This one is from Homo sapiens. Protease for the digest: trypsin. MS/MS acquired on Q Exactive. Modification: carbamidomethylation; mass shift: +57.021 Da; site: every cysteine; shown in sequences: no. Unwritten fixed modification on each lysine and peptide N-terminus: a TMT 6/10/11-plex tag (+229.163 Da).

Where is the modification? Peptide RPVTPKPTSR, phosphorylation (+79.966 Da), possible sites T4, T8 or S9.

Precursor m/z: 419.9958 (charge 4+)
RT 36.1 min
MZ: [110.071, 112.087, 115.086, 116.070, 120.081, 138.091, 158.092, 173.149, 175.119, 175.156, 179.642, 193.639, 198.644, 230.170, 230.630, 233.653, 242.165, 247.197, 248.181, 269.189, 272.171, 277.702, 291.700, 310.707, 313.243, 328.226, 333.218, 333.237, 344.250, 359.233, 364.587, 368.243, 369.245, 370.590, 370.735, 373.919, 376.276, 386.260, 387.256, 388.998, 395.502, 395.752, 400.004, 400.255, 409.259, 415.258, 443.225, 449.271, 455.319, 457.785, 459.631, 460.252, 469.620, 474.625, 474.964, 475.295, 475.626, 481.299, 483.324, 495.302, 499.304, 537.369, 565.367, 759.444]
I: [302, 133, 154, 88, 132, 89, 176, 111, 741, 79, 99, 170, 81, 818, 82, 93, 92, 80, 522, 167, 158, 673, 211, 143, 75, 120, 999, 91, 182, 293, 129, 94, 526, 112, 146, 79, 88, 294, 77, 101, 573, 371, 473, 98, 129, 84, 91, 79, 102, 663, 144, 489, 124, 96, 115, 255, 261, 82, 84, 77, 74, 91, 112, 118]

The signal assigned to y5^2+ at 409.259, y6^2+ at 457.785 and y4 at 460.252 is compatible with T4 and not with T8. Judged by y5^2+ at 409.259, y6^2+ at 457.785 and y4 at 460.252, the fit is to T4 and not to S9. site: T4 | peptide: RPVT(+79.97)PKPTSR.

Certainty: 0.99
Fragment annotation: 175.12 is y1; 460.25 is y4; 230.63 is y4^2+; 409.26 is y5^2+; 457.79 is y6^2+; 193.64 is b1^2+; 483.32 is b2; 242.17 is b2^2+; 291.70 is b3^2+; 158.09 is y1-17; 443.23 is y4-17; 400.26 is y5-18^2+; 449.27 is y6-17^2+; 499.30 is y7-98^2+; 233.65 is b2-17^2+; 565.37 is b3-17; 333.22 is b4-98^2+; 395.50 is p-98^4+; 112.09 is immonium R-17; 230.17 is tag ion; 395.75 is p-98^4+ M+1